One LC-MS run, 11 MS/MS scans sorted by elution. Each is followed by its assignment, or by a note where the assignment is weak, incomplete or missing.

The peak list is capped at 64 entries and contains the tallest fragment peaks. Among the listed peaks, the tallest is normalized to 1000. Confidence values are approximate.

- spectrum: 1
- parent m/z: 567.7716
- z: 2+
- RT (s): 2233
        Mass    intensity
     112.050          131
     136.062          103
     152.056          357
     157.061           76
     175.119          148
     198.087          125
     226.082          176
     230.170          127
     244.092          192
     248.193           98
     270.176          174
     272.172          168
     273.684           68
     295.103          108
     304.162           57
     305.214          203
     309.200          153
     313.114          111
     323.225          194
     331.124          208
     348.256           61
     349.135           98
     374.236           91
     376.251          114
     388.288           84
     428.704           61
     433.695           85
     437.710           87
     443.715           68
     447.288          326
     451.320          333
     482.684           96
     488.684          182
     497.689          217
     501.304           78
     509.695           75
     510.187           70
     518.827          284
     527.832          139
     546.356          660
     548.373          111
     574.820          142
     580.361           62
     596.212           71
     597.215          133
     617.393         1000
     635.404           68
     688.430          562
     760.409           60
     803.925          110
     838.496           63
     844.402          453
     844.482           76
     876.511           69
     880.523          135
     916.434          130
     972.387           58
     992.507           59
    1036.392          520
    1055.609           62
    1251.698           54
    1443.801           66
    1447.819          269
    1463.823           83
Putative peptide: (+304.21)-AAVAASSS(+79.97)S
ID confidence: uncertain, 40%
Other contenders: (+304.21)-AAVAASS(+79.97)SS (outside chance, 30%); (+304.21)-AAVAASSSS(+79.97) (outside chance, 25%); (+304.21)-AAVAAS(+79.97)SSS (outside chance, 5%)
Same sequence; the site is what is uncertain.
Ions assigned, taking the likeliest candidate: 305.214: cleaved tag, 348.256: a1+, 349.135: y4-H3PO4+, 376.251: b1+, 447.288: b2+, 546.356: b3+, 617.393: b4+, 688.430: b5+, 844.482: b7-H2O+

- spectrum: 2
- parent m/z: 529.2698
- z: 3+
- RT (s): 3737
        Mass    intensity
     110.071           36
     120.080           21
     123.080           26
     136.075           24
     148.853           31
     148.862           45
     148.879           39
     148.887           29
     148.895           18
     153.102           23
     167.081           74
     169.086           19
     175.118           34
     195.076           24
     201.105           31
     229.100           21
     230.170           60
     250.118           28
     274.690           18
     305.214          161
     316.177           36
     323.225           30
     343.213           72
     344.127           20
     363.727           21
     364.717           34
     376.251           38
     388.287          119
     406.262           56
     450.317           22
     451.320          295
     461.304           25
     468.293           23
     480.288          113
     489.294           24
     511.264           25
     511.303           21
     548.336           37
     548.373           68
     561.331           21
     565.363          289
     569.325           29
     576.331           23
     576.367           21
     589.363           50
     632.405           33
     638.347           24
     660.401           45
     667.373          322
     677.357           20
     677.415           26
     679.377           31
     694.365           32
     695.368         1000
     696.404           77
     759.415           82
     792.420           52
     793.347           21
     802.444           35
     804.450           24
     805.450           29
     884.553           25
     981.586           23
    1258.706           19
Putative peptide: (+304.21)-TYS(+79.97)GPMNK(+304.21)
ID confidence: secure, 99%
Other contenders: none
Mods: a TMTpro tag on the N-terminus, phosphorylation on S3 and a TMTpro tag on K8 | Monoisotopic mass: 1584.7868 Da | Error: +0.5 ppm | Bonds covered: 6 of 7 | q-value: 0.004 | From protein: Protein POF1B (Pof1b, Q8K4L4) | Residues whose order the peaks leave open: S3-G4
Ions assigned: 136.075: imm. Y, 201.105: int(PM-CO), 229.100: int(PM), 305.214: cleaved tag, 406.262: b1+, 451.320: y1+, 548.336: y2-NH3+, 565.363: y2+, 569.325: b2+, 638.347: b3-H3PO4+, 679.377: y3-NH3+, 695.368: b4-H3PO4+, 696.404: y3+, 792.420: b5-H3PO4+, 793.347: b4+

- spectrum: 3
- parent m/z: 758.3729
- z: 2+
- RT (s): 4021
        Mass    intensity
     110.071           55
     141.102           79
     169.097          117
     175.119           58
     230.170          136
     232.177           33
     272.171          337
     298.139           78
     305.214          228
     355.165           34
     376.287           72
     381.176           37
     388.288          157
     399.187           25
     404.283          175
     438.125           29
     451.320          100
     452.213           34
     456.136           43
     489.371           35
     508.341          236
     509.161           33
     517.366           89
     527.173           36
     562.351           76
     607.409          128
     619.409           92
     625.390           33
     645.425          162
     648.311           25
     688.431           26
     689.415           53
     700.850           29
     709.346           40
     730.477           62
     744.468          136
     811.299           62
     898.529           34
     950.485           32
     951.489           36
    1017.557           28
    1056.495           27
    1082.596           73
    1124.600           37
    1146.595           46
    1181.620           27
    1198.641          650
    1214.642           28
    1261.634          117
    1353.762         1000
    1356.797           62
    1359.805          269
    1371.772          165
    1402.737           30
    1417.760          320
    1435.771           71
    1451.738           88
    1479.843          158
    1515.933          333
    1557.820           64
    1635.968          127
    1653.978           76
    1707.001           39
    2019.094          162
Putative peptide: (+304.21)-VIQPM(+15.99)GMS(+79.97)PR
ID confidence: uncertain, 60%
Other contenders: (+304.21)-VIQPMGM(+15.99)S(+79.97)PR (outside chance, 30%)
Same sequence; the site is what is uncertain.
From protein: Chaperone Ric-8A (Ric8a, Q3TIR3)
Ions assigned, taking the likeliest candidate: 175.119: y1+, 272.171: y2+, 305.214: cleaved tag, 376.287: a1+, 404.283: b1+, 489.371: a2+, 517.366: b2+, 645.425: b3+, 1146.595: b8-H3PO4+

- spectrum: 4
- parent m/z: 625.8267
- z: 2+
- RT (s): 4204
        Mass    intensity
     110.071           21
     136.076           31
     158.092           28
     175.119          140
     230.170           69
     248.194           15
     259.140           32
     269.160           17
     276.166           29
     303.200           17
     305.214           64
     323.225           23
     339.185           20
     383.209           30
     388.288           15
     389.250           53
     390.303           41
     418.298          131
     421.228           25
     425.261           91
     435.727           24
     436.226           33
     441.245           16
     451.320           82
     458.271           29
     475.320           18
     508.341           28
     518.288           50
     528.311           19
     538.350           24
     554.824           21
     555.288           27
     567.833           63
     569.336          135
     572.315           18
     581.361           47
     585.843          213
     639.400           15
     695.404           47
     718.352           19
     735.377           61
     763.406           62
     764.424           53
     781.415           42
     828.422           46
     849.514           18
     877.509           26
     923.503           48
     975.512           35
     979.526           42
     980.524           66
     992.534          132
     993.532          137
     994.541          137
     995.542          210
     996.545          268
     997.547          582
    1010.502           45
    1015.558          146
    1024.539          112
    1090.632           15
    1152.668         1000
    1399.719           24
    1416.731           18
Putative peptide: (+304.21)-LYNS(+79.97)LTR
ID confidence: probable, 90%
Other contenders: none
Mods: a TMTpro tag on the N-terminus and phosphorylation on S4 | Monoisotopic mass: 1249.6392 Da | Error: -0.3 ppm | Bonds covered: 6 of 6 | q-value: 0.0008 | From protein: Cysteine--tRNA ligase, cytoplasmic (Cars1, Q9ER72) | Residues whose order the peaks leave open: none
Ions assigned: 136.076: imm. Y, 158.092: y1-NH3+, 175.119: y1+, 259.140: y2-NH3+, 276.166: y2+, 305.214: cleaved tag, 389.250: y3+, 390.303: a1+, 418.298: b1+, 458.271: y4-H3PO4+, 572.315: y5-H3PO4+, 581.361: b2+, 695.404: b3+, 735.377: y6-H3PO4+, 764.424: b4-H3PO4+, 877.509: b5-H3PO4+

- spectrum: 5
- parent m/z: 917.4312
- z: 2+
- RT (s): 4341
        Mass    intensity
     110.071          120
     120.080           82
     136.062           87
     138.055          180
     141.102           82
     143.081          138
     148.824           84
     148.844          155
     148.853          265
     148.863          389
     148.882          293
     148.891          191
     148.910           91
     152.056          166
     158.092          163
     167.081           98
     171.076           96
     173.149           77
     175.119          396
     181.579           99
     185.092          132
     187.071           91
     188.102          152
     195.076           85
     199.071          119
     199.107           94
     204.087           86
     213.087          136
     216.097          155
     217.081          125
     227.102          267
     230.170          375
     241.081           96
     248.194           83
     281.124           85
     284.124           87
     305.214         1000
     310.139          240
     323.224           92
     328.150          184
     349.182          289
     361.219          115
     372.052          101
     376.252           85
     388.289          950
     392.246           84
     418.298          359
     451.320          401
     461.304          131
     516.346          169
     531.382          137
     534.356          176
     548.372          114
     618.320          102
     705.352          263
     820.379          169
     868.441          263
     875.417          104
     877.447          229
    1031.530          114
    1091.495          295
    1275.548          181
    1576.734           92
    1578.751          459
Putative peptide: (+304.21)-LINS(+79.97)SDDLQDSSR
ID confidence: uncertain, 60%
Other contenders: (+304.21)-LINSS(+79.97)DDLQDSSR (outside chance, 35%)
Same sequence; the site is what is uncertain.
From protein: Myotubularin-related protein 12 (Mtmr12, Q80TA6)
Ions assigned, taking the likeliest candidate: 158.092: y1-NH3+, 175.119: y1+, 305.214: cleaved tag, 349.182: y3+, 418.298: b1+, 531.382: b2+, 705.352: y6+, 820.379: y7+, 868.441: precursor-H3PO4++, 1031.530: b7-H3PO4+

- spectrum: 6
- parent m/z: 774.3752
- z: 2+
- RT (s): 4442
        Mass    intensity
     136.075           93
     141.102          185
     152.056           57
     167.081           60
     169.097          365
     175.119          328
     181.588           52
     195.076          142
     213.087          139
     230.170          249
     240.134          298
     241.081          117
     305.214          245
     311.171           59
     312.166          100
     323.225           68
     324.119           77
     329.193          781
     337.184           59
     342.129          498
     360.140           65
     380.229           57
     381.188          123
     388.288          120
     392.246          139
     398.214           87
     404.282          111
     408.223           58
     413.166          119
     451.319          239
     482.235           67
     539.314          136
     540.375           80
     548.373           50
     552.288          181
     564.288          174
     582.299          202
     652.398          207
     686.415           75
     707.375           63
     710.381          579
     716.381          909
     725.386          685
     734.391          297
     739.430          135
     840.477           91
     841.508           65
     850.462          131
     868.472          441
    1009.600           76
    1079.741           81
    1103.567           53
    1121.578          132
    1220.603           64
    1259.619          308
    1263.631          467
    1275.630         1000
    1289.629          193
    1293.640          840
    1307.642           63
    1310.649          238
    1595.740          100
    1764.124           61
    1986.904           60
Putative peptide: (+304.21)-SFLSEPSS(+79.97)PGR
ID confidence: probable, 95%
Other contenders: (+304.21)-SFLSEPS(+79.97)SPGR (outside chance, 5%)
Same sequence; the site is what is uncertain.
Mods: a TMTpro tag on the N-terminus and phosphorylation on S8 | Monoisotopic mass: 1546.7353 Da | Error: +0.3 ppm | Bonds covered: 7 of 10 | From protein: Protein virilizer homolog (Virma, A2AIV2) | Residues whose order the peaks leave open: P6-S8, P9-G10
Ions assigned, taking the likeliest candidate: 175.119: y1+, 305.214: cleaved tag, 312.166: y3-NH3+, 329.193: y3+, 392.246: b1+, 398.214: y4-H3PO4+, 539.314: b2+, 582.299: y6-H3PO4+, 652.398: b3+, 725.386: precursor-H3PO4++, 739.430: b4+, 840.477: a5+, 850.462: b5-H2O+, 868.472: b5+, 1121.578: b8-H3PO4+

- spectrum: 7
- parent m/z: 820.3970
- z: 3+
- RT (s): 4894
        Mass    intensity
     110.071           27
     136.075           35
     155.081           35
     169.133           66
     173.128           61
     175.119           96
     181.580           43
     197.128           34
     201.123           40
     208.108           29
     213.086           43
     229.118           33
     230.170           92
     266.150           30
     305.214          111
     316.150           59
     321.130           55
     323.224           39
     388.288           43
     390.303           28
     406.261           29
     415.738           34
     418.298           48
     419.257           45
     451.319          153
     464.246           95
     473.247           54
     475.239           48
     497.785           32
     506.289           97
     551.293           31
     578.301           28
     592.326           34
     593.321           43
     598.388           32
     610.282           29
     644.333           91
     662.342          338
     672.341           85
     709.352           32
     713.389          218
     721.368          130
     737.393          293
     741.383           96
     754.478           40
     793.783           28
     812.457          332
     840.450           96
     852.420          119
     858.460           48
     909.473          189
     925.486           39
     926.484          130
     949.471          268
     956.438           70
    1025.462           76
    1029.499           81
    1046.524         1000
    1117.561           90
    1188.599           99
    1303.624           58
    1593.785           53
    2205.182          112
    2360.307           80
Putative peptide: (+304.21)-NSSS(+79.97)PVSLDAAPPDSVNVYR
ID confidence: secure, 98%
Other contenders: none
Mods: a TMTpro tag on the N-terminus and phosphorylation on S4 | Monoisotopic mass: 2458.1702 Da | Error: -0.4 ppm | Bonds covered: 13 of 19 | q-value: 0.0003 | From protein: Ubiquitin carboxyl-terminal hydrolase 54 (Usp54, Q8BL06) | Residues whose order the peaks leave open: S4-V6, S7-L8, S15-V16, N17-Y19
Ions assigned: 136.075: imm. Y, 169.133: int(PV-CO), 173.128: int(SL-CO), 175.119: y1+, 197.128: int(PV), 201.123: int(SL), 213.086: int(PD), 229.118: int(LD), 266.150: int(APP), 305.214: cleaved tag, 316.150: int(SLD), 419.257: b1+, 475.239: y8++, 506.289: b2+, 551.293: y4+, 593.321: b3+, 610.282: int(PPDSVN), 662.342: b4-H3PO4+, 737.393: y6+, 852.420: y7+, 858.460: b6-H3PO4+, 949.471: y8+, 956.438: b6+, 1025.462: b7-H2O+, 1029.499: y9-NH3+, 1046.524: y9+, 1117.561: y10+, 1188.599: y11+, 1303.624: y12+

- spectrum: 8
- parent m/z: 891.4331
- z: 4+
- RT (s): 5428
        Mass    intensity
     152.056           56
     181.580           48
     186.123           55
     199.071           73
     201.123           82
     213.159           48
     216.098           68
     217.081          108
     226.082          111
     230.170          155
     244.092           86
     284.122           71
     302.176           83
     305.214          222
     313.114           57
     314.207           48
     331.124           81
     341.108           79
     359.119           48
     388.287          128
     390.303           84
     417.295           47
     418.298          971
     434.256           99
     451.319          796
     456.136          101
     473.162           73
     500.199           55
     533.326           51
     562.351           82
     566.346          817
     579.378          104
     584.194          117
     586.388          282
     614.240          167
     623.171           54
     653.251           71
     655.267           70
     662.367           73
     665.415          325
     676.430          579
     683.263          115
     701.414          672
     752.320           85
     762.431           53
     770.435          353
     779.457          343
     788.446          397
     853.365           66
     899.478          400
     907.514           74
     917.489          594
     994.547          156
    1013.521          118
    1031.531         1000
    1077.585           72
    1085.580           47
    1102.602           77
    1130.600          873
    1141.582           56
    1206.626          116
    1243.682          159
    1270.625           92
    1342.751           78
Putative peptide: (+304.21)-LPADSENVLVT(+79.97)PSQDDQVEM(+15.99)SQNVDK(+304.21)
ID confidence: favoured, 75%
Other contenders: (+304.21)-LPADSENVLVTPS(+79.97)QDDQVEM(+15.99)SQNVDK(+304.21) (outside chance, 25%)
Same sequence; the site is what is uncertain.
Ions assigned, taking the likeliest candidate: 199.071: int(SE-H2O), 213.159: int(VL), 216.098: int(SQ), 217.081: int(SE), 226.082: int(EN-H2O), 244.092: int(EN), 284.122: int(PAD), 305.214: cleaved tag, 313.114: int(SEN-H2O), 331.124: int(SEN), 359.119: int(QDD), 390.303: a1+, 418.298: b1+, 451.319: y1+, 500.199: int(PADSE), 566.346: y2+, 586.388: b3+, 614.240: int(PADSEN), 665.415: y3+, 701.414: b4+, 762.431: y4-NH3+, 770.435: b5-H2O+, 779.457: y4+, 788.446: b5+, 899.478: b6-H2O+, 907.514: y5+, 917.489: b6+, 994.547: y6+, 1013.521: b7-H2O+, 1031.531: b7+, 1077.585: y7-CH4SO+, 1102.602: a8+, 1130.600: b8+, 1141.582: y7+, 1206.626: y8-CH4SO+, 1243.682: b9+, 1270.625: y8+, 1342.751: b10+

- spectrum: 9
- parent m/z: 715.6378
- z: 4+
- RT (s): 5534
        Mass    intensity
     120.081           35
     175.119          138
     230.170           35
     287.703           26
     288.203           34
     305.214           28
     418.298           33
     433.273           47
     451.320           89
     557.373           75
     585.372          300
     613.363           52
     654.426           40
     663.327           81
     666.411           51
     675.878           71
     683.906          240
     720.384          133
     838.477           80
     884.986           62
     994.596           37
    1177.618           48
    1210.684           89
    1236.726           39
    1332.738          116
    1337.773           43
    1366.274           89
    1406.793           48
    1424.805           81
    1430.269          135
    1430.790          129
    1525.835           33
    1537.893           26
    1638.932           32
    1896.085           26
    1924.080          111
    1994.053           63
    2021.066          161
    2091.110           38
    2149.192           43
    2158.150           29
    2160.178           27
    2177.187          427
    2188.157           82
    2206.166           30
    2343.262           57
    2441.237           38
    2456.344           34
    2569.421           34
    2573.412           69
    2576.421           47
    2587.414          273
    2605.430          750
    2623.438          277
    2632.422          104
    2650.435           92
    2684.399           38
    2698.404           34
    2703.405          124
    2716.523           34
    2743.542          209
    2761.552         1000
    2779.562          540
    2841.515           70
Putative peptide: (+304.21)-IRPPPELETSLTERPSS(+79.97)PSLLR
ID confidence: probable, 95%
Other contenders: none
Mods: a TMTpro tag on the N-terminus and phosphorylation on S17 | Monoisotopic mass: 2858.5228 Da | Error: -0.2 ppm | Bonds covered: 12 of 21 | From protein: Transmembrane protein 237 (Tmem237, Q3V0J1) | Residues whose order the peaks leave open: P3-E6, L7-E8, E13-R14, P15-S17, P18-L20
Ions assigned: 175.119: y1+, 287.703: b2++, 288.203: y2+, 305.214: cleaved tag, 418.298: b1+, 557.373: b2-NH3+, 585.372: y5+, 654.426: b3-NH3+, 838.477: y8-H3PO4+, 994.596: b6+, 1236.726: b8+, 1337.773: b9+, 1406.793: b10-H2O+, 1424.805: b10+, 1430.269: precursor++, 1525.835: y14-H3PO4+, 1537.893: b11+, 1638.932: b12+, 1896.085: a14+, 1924.080: b14+, 1994.053: y18-H3PO4+, 2177.187: b17-H3PO4+, 2188.157: y20-H3PO4+, 2441.237: b19-H2O+

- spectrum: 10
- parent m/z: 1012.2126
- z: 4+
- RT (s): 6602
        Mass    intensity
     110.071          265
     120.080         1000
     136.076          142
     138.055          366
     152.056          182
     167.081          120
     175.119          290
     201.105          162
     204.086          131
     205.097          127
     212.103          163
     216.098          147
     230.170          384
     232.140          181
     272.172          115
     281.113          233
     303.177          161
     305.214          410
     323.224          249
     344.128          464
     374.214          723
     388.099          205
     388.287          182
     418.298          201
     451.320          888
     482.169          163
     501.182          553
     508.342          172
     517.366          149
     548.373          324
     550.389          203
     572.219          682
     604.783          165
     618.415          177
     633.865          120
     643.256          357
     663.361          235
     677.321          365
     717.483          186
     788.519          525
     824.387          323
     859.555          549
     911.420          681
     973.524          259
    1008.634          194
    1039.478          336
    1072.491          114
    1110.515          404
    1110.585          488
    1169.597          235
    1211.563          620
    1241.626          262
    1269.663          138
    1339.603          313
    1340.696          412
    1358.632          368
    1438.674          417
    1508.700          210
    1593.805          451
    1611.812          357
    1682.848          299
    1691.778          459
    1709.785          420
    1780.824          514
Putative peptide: (+304.21)-STS(+79.97)TPNVHMVSTTAPMDSSLMQFTAQSFSTDAAGR
ID confidence: outside chance, 30%
Other contenders: (+304.21)-STST(+79.97)PNVHMVSTTAPMDSSLMQFTAQSFSTDAAGR (outside chance, 25%); (+304.21)-ST(+79.97)STPNVHMVSTTAPMDSSLMQFTAQSFSTDAAGR (outside chance, 15%); (+304.21)-S(+79.97)TSTPNVHMVSTTAPMDSSLMQFTAQSFSTDAAGR (outside chance, 15%)
Same sequence; the site is what is uncertain.
From protein: Serine/threonine-protein kinase A-Raf (Araf, P04627)
Ions assigned, taking the likeliest candidate: 110.071: imm. H, 120.080: imm. F, 175.119: y1+, 212.103: int(PN), 216.098: int(QS), 232.140: y2+, 303.177: y3+, 305.214: cleaved tag, 344.128: int(PMD), 374.214: y4+, 604.783: b8++, 663.361: b4-H3PO4+, 677.321: y7+, 824.387: y8+, 911.420: y9+, 973.524: b7-H3PO4+, 1039.478: y10+, 1110.515: y11+, 1110.585: b8-H3PO4+, 1211.563: y12+, 1241.626: b9-H3PO4+, 1339.603: b9+, 1340.696: b10-H3PO4+, 1358.632: y13+, 1438.674: b10+, 1709.785: b13-H2O+, 1780.824: b14-H2O+

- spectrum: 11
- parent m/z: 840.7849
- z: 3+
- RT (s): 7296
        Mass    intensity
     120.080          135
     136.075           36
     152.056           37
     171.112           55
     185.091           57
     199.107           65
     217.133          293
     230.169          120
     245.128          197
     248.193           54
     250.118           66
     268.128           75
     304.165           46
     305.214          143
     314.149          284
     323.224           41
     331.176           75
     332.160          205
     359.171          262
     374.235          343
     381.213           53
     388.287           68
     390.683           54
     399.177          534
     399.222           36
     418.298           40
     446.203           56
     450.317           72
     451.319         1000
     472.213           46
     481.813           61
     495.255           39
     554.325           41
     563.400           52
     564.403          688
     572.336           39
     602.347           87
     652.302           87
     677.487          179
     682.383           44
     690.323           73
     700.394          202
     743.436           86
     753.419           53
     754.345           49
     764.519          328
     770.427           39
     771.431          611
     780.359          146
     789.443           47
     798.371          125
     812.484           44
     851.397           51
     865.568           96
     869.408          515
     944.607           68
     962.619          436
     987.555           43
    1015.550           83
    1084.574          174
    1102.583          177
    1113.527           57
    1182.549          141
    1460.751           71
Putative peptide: (+304.21)-S(+79.97)PTQAPFSPFNPTSLIK(+304.21)
ID confidence: secure, 99%
Other contenders: none
Mods: a TMTpro tag on the N-terminus, phosphorylation on S1 and a TMTpro tag on K17 | Monoisotopic mass: 2519.3322 Da | Error: +0.3 ppm | Bonds covered: 10 of 16 | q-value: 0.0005 | From protein: ETS-related transcription factor Elf-4 (Elf4, Q9Z2U4) | Residues whose order the peaks leave open: P2-Q4, P6-F7, S8-N11
Ions assigned: 120.080: imm. F, 171.112: int(PT-CO), 185.091: int(SP), 199.107: int(PT), 217.133: int(PF-CO), 245.128: int(PF), 305.214: cleaved tag, 314.149: int(PFS-H2O), 332.160: int(PFS), 359.171: int(PFN), 399.222: int(PTSL), 446.203: int(SPFN), 451.319: y1+, 472.213: b1+, 481.813: y6++, 495.255: int(PTQAP), 564.403: y2+, 572.336: b3-H3PO4+, 652.302: b3-H2O+, 677.487: y3+, 690.323: int(PFSPFN), 700.394: b4-H3PO4+, 764.519: y4+, 771.431: b5-H3PO4+, 780.359: b4-H2O+, 798.371: b4+, 851.397: b5-H2O+, 865.568: y5+, 869.408: b5+, 944.607: y6-H2O+, 962.619: y6+, 1015.550: b7-H3PO4+, 1102.583: b8-H3PO4+, 1113.527: b7+, 1182.549: b8-H2O+, 1460.751: b11-H3PO4+

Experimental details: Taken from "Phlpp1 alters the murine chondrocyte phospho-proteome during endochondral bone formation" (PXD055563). Sample from Mus musculus. Sample details: material: chondrocytes; extract: phosphopeptide enriched (Fe-NTA); fraction: 12. The proteins were cleaved with trypsin. Analysis was carried out on Orbitrap Fusion Lumos.